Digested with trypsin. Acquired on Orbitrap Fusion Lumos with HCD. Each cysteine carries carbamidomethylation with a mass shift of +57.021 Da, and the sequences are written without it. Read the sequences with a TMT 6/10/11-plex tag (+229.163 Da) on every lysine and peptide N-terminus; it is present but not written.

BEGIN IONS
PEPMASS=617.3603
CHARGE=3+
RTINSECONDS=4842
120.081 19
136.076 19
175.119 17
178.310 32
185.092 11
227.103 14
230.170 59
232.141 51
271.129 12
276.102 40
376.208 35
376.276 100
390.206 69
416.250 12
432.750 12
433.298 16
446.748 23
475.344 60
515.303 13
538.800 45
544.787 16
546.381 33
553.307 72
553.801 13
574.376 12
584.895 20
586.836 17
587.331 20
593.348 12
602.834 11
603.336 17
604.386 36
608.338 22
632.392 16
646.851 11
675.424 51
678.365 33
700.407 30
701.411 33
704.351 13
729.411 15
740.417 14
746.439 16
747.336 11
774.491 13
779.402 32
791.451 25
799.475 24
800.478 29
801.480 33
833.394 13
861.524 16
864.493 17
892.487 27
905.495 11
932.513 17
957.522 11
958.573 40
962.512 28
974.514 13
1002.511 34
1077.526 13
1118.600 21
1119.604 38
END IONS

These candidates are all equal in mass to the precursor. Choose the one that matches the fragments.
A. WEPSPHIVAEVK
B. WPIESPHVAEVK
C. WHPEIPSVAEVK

Chosen: C (WHPEIPSVAEVK).

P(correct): 99%
Peaks accounted for: 376.276 is y1, 475.344 is y2, 604.386 is y3, 675.424 is y4, 774.491 is y5, 861.524 is y6, 958.573 is y7, 416.250 is b1, 553.307 is b2, 779.402 is b4, 390.206 is b4 2+, 892.487 is b5, 446.748 is b5 2+, 864.493 is a5, 230.170 is intact tag